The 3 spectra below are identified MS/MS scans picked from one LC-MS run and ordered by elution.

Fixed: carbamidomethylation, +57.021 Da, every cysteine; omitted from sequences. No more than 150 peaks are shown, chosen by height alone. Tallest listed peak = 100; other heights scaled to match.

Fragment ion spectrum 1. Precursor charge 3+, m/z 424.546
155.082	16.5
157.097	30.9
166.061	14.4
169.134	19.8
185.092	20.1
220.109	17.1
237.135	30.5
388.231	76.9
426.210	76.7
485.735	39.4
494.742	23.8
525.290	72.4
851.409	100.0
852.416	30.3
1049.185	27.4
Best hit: SPVHPNDHVNR
Confidence: confident, 99%
Labelled peaks: 157.097 is a2; 185.092 is b2; 237.135 is int. VH; 388.231 is y3; 426.210 is y7++; 485.735 is y8-H2O++; 494.742 is y8++; 525.290 is y4; 851.409 is y7; 852.416 is y7 13C

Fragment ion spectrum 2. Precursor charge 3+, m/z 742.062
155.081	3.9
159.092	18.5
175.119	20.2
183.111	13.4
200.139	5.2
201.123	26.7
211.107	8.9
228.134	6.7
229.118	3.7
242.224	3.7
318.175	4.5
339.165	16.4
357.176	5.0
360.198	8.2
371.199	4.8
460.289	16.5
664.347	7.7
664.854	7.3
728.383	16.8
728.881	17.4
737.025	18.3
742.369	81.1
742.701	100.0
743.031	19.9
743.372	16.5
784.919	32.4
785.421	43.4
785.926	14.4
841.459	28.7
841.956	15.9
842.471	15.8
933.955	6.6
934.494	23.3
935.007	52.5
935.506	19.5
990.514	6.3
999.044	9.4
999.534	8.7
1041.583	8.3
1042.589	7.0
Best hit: EVQWLLQALAERPDDTALR
Confidence: probable, 90%
Labelled peaks: 159.092 is imm W; 175.119 is y1; 200.139 is int. VQ-CO; 201.123 is a2; 211.107 is b2-H2O; 228.134 is int. VQ; 229.118 is b2; 339.165 is b3-H2O; 357.176 is b3; 460.289 is y4; 664.347 is y12++; 664.854 is y12++ 13C; 728.383 is y13++; 728.881 is y13++ 13C; 784.919 is y14++; 785.421 is y14++ 13C; 785.926 is y14++ 13C2; 841.459 is y15++; 841.956 is y15++ 13C; 934.494 is y16++

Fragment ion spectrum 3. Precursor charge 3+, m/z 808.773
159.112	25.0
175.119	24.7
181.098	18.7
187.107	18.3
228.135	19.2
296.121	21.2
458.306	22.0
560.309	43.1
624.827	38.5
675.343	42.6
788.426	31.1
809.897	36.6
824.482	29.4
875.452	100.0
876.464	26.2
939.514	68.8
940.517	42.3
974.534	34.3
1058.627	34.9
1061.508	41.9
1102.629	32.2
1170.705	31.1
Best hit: LPSGGSIVIDPTEALVSIDINSAR
Confidence: probable, 90%
Labelled peaks: 159.112 is int. VS-CO; 175.119 is y1; 187.107 is int. VS; 228.135 is int. IN; 560.309 is y5; 675.343 is y6; 788.426 is y7; 824.482 is b9; 875.452 is y8; 939.514 is b10; 940.517 is b10 13C; 974.534 is y9

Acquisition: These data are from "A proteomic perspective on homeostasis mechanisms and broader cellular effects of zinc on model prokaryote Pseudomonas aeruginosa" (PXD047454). Source organism: Pseudomonas aeruginosa PAO1. The sample: material: cells; medium: M9 minimal medium; time: 16 h (mid-log phase). Peptides were generated by digestion with trypsin. The mass spectrometer was Q Exactive.